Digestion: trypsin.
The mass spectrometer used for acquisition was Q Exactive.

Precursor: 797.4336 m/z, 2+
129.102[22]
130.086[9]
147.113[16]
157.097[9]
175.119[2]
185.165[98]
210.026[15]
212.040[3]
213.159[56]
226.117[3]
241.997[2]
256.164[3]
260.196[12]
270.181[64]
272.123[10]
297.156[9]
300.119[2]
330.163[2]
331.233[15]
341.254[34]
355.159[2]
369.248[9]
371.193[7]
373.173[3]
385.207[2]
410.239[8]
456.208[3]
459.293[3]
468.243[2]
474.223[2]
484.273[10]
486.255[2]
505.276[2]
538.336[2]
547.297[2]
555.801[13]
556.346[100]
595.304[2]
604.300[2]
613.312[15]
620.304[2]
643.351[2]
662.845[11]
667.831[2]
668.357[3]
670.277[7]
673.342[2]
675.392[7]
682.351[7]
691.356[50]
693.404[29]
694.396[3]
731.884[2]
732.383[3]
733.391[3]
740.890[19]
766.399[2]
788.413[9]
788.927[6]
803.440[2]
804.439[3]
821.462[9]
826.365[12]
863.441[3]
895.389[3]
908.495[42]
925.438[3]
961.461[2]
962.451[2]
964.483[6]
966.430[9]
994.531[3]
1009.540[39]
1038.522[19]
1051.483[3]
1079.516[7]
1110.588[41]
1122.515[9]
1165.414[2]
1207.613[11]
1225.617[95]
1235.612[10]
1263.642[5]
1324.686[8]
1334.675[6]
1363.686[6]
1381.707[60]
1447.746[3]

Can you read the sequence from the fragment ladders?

The neutral mass is 1592.853 Da for the 2+ precursor at m/z 797.4336.

The y series is read from the C-terminus and starts from water plus a proton (19.018):
y1 147.113: +128.095 = K
y2 260.196: +113.083 = L/I
y3 331.233: +71.037 = A
y4 459.293: +128.060 = Q
y5 556.346: +97.053 = P
y6 693.404: +137.058 = H
y7 821.462: +128.058 = Q
y8 908.495: +87.033 = S
y9 1009.540: +101.045 = T
y10 1110.588: +101.048 = T
y11 1225.617: +115.029 = D
y12 1324.686: +99.069 = V
y13 1381.707: +57.021 = G
The whole peptide (MH+) lies 212.15 above the last y ion, matching tentatively L/I + V, order unknown

b series, reading in from the N-terminus, initial value a proton (1.007):
b2 213.159: +212.152 = tentatively L/I + V, order unknown
b3 270.181: +57.022 = G
b4 369.248: +99.067 = V
b5 484.273: +115.025 = D
b 1038.522: +554.249 = a gap (residues unknown)
b 1263.642: +225.120 = tentatively P + Q, order unknown
b 1334.675: +71.033 = A
b 1447.746: +113.071 = L/I
Beyond the last b ion, up to the whole peptide (MH+, less water): 128.10 = K

From these steps alone: <212.152>GVDTTSQHPQALK. Mass does not tell L from I, so L stands for either.

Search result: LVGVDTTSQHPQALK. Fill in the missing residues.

212.152 = LV (calculated 212.152)
Calculated mass 1592.852 Da; observed 1592.853 Da.

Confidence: 99%
Matched peaks:
129.102,y1-H2O
130.086,y1-NH3
147.113,y1
157.097,internal-VG
185.165,a2
213.159,b2
226.117,internal-PQ
256.164,internal-VGV
260.196,y2
270.181,b3
272.123,internal-GVD
297.156,internal-PQA
331.233,y3
341.254,a4
369.248,b4
371.193,internal-VGVD
373.173,internal-GVDT
410.239,internal-PQAL
459.293,y4
484.273,b5
505.276,y9^2+
555.801,y10^2+
556.346,y5
613.312,y11^2+
662.845,y12^2+
667.831,b13^2+
668.357,b7-H2O
682.351,y13-H2O^2+
691.356,y13^2+
693.404,y6
731.884,y14-H2O^2+
732.383,y14-NH3^2+
740.890,y14^2+
788.927,p-NH3^2+
804.439,y7-NH3
821.462,y7
908.495,y8
1009.540,y9
1038.522,b10
1110.588,y10
1207.613,y11-H2O
1225.617,y11
1263.642,b12
1324.686,y12
1334.675,b13
1363.686,y13-H2O
1381.707,y13
1447.746,b14